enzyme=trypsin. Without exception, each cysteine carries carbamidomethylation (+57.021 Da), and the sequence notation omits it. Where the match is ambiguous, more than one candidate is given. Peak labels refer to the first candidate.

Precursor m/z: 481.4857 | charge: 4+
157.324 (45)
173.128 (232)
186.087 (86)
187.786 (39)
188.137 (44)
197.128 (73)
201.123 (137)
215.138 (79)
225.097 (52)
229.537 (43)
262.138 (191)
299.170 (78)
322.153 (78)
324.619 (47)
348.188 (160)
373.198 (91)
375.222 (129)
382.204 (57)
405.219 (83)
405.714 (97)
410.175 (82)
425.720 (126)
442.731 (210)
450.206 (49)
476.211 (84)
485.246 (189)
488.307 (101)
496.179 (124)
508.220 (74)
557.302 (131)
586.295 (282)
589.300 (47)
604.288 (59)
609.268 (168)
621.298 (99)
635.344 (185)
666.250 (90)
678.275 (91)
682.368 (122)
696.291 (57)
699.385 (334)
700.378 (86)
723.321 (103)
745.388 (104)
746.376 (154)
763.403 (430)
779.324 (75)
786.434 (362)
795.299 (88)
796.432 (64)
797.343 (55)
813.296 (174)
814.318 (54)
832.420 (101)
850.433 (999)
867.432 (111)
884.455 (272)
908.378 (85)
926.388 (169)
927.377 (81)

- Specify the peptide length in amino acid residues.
  A total of 18 residues.

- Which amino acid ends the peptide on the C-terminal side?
  Lysine (K)

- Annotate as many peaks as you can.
  348.188 (y(3) +SNK), 485.246 (y(4) +H), 586.295 (y(5) +T), 699.385 (y(6) +I), 884.455 (y(8) +GQ), 442.731 (y(8)^2), 609.268 (b(6)), 696.291 (b(7) +S), 797.343 (b(8) +T), 926.388 (b(9) +E), 405.219 (y(7)-H2O^2), 405.714 (y(7)-NH3^2), 867.432 (y(8)-NH3), 678.275 (b(7)-H2O), 779.324 (b(8)-H2O), 908.378 (b(9)-H2O), 299.170 (int(LGQ))

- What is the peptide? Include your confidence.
  IGDHGESTELGQITHSNK - firm
Probably mixed in: LSQM[+15.9949]ILDK [z=2] - 201.123 (b(2)), 262.138 (y(2)), 375.222 (y(3)), 488.307 (y(4)), 589.300 (b(5)), 635.344 (y(5)), 763.403 (y(6)), 850.433 (y(7))